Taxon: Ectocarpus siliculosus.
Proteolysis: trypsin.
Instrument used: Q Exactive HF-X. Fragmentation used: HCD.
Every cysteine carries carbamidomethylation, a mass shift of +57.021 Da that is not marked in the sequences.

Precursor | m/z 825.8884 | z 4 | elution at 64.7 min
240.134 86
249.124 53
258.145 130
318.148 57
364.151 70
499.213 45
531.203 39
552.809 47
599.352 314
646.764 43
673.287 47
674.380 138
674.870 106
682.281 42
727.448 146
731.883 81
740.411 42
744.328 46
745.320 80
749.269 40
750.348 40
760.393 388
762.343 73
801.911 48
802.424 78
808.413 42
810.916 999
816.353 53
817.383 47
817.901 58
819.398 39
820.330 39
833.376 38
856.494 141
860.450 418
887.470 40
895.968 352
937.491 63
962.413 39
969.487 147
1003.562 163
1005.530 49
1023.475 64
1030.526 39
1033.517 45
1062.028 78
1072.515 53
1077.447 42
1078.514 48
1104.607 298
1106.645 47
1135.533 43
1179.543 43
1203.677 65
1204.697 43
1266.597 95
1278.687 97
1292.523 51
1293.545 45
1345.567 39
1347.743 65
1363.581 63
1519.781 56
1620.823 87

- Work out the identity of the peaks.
  b3-H2O at 240.134; int(TF) at 249.124; b3 at 258.145; int(M[Oxidation]AV) at 318.148; int(TFD) at 364.151; y9++ at 552.809; y5 at 599.352; y6 at 727.448; y13++ at 731.883; b8-H2O at 744.328; b8-NH3 at 745.320; y14++ at 760.393; b8 at 762.343; y15-H2O++ at 801.911; y15++ at 810.916; b9-NH3 at 816.353; b9 at 833.376; y7 at 856.494; y16++ at 860.450; y17++ at 895.968; y18-CH4SO++ at 937.491; y18++ at 969.487; y8 at 1003.562; y20++ at 1033.517; y21++ at 1062.028; b11 at 1077.447; y9 at 1104.607; y10 at 1203.677; b15-H2O at 1345.567; b15 at 1363.581; y14 at 1519.781; y15 at 1620.823

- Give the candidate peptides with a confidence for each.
  * GVTFDGNAAEDTGGAM[Oxidation]AVTGDGSVTFEKPEVVR, probability 99%

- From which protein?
  Uncharacterized protein (Esi_0115_0034, D7FHY2), residues 319 to 351.